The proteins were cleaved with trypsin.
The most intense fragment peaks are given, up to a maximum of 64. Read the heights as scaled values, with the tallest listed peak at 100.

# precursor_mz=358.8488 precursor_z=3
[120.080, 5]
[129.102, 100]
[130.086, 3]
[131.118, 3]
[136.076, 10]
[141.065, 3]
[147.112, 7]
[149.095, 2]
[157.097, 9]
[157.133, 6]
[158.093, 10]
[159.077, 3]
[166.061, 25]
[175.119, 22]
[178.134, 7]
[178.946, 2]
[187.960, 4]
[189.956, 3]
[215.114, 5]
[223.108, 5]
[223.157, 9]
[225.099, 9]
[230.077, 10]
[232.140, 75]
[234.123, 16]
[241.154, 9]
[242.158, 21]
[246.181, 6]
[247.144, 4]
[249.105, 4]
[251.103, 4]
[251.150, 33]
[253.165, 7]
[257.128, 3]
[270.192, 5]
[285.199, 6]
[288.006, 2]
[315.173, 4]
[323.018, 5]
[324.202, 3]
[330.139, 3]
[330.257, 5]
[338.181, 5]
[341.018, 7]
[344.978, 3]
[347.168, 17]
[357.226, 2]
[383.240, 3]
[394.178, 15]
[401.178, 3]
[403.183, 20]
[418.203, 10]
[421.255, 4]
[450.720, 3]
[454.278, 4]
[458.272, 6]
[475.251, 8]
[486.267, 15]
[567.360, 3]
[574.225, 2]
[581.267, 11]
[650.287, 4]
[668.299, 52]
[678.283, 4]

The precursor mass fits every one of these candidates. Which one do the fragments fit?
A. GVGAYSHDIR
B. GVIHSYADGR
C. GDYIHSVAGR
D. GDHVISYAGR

B, GVIHSYADGR. b and y ions matched in the spectrum: 4 for A, 8 for B, 3 for C and 3 for D.

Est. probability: 99%
Ions assigned: {"a2": 129.102, "Y immonium": 136.076, "b2": 157.097, "y1-NH3": 158.093, "y1": 175.119, "y2-NH3": 215.114, "internal-SY-CO": 223.108, "internal-IH-CO": 223.157, "internal-HS": 225.099, "y2": 232.140, "internal-SY": 251.103, "internal-IH": 251.150, "y3-NH3": 330.139, "internal-IHS": 338.181, "y3": 347.168, "y7-H2O²⁺": 394.178, "y4-NH3": 401.178, "y7²⁺": 403.183, "y4": 418.203, "y5": 581.267, "y6-H2O": 650.287, "y6": 668.299}